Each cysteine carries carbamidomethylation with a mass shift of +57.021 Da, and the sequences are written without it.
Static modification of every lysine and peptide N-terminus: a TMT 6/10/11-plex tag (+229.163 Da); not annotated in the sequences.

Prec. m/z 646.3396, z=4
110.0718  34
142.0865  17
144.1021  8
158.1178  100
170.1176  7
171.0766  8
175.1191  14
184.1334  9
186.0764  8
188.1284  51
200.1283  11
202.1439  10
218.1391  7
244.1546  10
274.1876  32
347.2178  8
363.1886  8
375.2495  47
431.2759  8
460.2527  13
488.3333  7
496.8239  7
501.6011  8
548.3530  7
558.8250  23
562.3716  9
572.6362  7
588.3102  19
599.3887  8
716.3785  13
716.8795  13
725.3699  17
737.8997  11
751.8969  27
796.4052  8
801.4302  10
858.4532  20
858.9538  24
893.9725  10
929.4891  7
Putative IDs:
1. KREEDEEGAVNAAHQGEVR, almost certain
Modifications: only the fixed ones
Chemical formula: C101[13C]8H178N32[15N]2O38
Precursor error: +1.6 ppm
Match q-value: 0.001
Protein: Versican core protein (Vcan, E9PYH0)
Taxon: Mus musculus
Precursor neutral mass: 2581.329 Da
Order not shown by the fragments: K1-D5, E6-G8, G16-E17
Peak annotations: 110.0718: Imm-H | 175.1191: y1 | 274.1876: y2 | 363.1886: y6^2 | 460.2527: y4 | 501.6011: b9^3 | 558.8250: b5^2 | 572.6362: b11^3 | 588.3102: y5 | 716.3785: b8^2 | 716.8795: b8^2 isotope | 725.3699: y6 | 751.8969: b9^2 | 796.4052: y7 | 801.4302: b10^2 | 858.4532: b11^2 | 858.9538: b11^2 isotope | 893.9725: b12^2 | 929.4891: b13^2

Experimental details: The biological source of the sample is Mus musculus. Sample conditions: strain: C57BL/6 background; material: tibialis anterior muscle; health: mixed: healthy and Duchenne muscular dystrophy models; time: 16 weeks of age; multiplexed genotypes: wild type, mdx, mdx52 (3 mice each); fraction: IEF fraction 66. Digestion of the proteins employed trypsin. Instrument: Q Exactive; fragmentation: HCD.